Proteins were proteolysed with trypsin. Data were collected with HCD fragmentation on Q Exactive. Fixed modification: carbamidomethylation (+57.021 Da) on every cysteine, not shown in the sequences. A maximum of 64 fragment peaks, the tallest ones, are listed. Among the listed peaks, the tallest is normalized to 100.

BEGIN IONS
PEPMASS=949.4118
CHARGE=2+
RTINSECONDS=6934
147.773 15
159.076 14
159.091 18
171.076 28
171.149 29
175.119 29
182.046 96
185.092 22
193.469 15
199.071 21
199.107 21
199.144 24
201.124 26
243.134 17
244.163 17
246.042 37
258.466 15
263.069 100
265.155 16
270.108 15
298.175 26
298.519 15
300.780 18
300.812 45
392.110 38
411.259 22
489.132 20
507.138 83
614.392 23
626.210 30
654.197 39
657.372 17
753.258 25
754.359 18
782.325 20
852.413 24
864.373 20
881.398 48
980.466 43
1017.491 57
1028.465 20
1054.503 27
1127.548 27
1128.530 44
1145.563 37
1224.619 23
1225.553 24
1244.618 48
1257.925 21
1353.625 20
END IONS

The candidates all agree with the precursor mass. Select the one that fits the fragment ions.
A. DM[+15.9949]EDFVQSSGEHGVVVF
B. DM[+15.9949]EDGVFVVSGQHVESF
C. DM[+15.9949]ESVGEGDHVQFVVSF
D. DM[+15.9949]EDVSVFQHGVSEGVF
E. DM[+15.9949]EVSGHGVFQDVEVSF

Best fit: A
Matched b and y fragment ions: 9 for A, 3 for B, 2 for C, 4 for D and 2 for E.

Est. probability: 90%
Identified fragments: y2 = 265.16 | y6 = 657.37 | y10 = 1017.49 | y11 = 1145.56 | y12 = 1244.62 | b2 = 263.07 | b3 = 392.11 | b4 = 507.14 | b5 = 654.20 | y11-18 = 1127.55 | y11-17 = 1128.53 | b2-64 = 199.07 | b4-18 = 489.13 | a5 = 626.21